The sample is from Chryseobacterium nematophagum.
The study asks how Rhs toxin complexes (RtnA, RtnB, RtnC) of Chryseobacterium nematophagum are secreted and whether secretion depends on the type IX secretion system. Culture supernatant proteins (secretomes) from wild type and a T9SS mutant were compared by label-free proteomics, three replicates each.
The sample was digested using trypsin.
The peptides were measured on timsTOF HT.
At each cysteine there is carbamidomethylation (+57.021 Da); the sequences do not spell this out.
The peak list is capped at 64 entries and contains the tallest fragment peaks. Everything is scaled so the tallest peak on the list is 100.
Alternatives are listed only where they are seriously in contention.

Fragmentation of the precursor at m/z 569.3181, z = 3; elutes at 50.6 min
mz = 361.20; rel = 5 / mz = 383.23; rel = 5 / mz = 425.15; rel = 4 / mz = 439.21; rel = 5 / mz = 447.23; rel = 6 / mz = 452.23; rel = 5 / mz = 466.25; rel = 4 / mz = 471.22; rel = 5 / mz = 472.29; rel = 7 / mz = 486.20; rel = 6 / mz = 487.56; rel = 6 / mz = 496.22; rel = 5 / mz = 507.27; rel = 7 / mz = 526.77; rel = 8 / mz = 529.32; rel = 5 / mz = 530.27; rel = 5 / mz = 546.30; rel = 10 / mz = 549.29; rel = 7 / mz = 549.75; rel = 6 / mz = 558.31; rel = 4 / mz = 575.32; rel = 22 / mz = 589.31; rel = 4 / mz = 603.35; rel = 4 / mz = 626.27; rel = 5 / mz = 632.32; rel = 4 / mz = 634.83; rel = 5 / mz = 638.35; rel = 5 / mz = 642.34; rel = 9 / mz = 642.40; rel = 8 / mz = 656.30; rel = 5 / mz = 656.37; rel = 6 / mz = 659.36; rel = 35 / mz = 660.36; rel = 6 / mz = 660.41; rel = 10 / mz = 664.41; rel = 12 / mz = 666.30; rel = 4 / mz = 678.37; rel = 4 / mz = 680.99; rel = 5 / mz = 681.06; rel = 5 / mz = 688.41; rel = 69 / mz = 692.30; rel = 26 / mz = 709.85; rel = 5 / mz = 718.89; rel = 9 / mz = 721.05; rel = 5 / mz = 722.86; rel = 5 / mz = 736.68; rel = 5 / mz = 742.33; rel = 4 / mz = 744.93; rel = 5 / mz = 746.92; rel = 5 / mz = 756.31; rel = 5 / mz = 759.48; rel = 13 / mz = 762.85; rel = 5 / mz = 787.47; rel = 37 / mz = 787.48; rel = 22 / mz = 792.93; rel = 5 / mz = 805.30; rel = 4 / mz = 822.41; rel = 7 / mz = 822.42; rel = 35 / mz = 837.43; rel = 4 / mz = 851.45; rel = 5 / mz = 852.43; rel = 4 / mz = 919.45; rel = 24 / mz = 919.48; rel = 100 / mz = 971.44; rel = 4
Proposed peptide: KIFGELVPYGQIWR (strong, 90%)
Modifications: none
Chemical formula: C83H124N20O19
Intensity explained: 49%
Bond coverage: 6 of 13
Residues the ladder does not order: K1-E5, G10-I12, W13-R14
Fragment ions: y7 = 919.48; b6 = 688.41; b7 = 787.47; y6 = 822.42; y5 = 659.36; b5 = 575.32; a7 = 759.48; a6 = 660.41; y5-NH3 = 642.34; y2 = 361.20